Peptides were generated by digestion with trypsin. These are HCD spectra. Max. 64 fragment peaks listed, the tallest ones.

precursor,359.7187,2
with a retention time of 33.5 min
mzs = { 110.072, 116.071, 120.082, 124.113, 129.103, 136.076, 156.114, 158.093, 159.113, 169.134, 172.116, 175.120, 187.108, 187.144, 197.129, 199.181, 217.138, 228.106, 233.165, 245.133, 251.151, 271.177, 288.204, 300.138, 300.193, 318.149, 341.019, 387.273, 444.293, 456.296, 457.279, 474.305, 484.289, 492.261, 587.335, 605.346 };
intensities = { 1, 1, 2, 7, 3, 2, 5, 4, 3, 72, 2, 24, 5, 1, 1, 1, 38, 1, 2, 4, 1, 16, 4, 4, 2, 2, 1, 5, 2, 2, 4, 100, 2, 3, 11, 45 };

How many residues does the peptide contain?
The peptide has 6 residues.

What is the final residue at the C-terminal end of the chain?
Arginine, R.

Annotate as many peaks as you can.
175.120 = y1+; 288.204 = y2+; 387.273 = y3+; 474.305 = y4+; 605.346 = y5+; 245.133 = b2+; 158.093 = y1-NH3+; 271.177 = y2-NH3+; 456.296 = y4-H2O+; 457.279 = y4-NH3+; 587.335 = y5-H2O+; 217.138 = a2+; 159.113 = int. SV-CO; 187.108 = int. SV; 300.138 = int. MSV-H2O; 300.193 = int. SVI; 318.149 = int. MSV

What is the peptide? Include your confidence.
IMSVIR
Certainty: 99%

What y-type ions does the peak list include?
y1, y2, y3, y4 and y5.

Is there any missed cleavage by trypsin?
No missed sites.

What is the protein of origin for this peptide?
Sarcoplasmic/endoplasmic reticulum calcium ATPase 2 (ATP2A2, P16615), residues 544 to 549.

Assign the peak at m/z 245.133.
Ion b2+ is the peak at m/z 245.133: the first 2 residues (IM), charge 1+.